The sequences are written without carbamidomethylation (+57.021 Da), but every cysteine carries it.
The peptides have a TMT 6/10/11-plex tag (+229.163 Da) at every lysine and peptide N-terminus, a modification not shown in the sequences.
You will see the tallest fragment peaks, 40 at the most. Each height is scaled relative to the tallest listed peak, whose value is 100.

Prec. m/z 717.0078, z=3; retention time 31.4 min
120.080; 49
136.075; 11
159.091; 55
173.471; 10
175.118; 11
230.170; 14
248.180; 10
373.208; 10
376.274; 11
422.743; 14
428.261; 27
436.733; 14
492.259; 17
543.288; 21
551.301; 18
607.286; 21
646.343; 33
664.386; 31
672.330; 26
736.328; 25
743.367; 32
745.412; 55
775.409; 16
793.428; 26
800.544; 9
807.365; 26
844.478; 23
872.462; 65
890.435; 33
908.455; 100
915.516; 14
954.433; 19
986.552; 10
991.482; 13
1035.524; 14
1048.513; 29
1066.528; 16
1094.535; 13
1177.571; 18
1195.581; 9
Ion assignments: y(1) (175.12), y(4) (492.26), y(5) (607.29), y(6) (736.33), y(7) (807.37), y(8) (954.43), b(3) (551.30), b(4) (664.39), b(5) (793.43), b(6) (908.46), b(7) (1094.54), b(8) (1195.58), y(4)-CH4SO (428.26), y(5)-CH4SO (543.29), y(6)-CH4SO (672.33), y(7)-CH4SO (743.37), y(8)-CH4SO (890.44), y(9)-CH4SO (991.48), b(8)-H2O (1177.57), imm F (120.08), imm Y (136.08), imm W (159.09), whole tag (230.17)
Sequence: TYGLEDWTFAEN(+0.98)GLM(+15.99)R (confidence 99%)
Formula: C93[13C]4H142N21[15N]O31S | Theoretical neutral mass: 2148.0037 Da | Precursor error: -1.0 ppm | Share of listed intensity explained: 63% | Bond coverage: 11 of 15 | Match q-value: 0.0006 | Organism: Chaetomium thermophilum | Precursor neutral mass: 2148.002 Da | Stretches of unproven order: T1-G3, G13-M15

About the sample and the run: The sample material stems from Thermochaetoides thermophila. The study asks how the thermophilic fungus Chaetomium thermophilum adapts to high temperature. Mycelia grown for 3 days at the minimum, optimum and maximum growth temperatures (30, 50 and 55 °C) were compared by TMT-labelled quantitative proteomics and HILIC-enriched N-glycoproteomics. Sample conditions: strain: CGMCC 3.17990; material: mycelium; medium: CCM medium; time: 3 days growth; temperature: 30, 50 and 55 °C mixed in one TMT set; fraction: 13. Proteins were subjected to digestion with trypsin. The spectra come from Q Exactive Plus, and fragmentation was by HCD.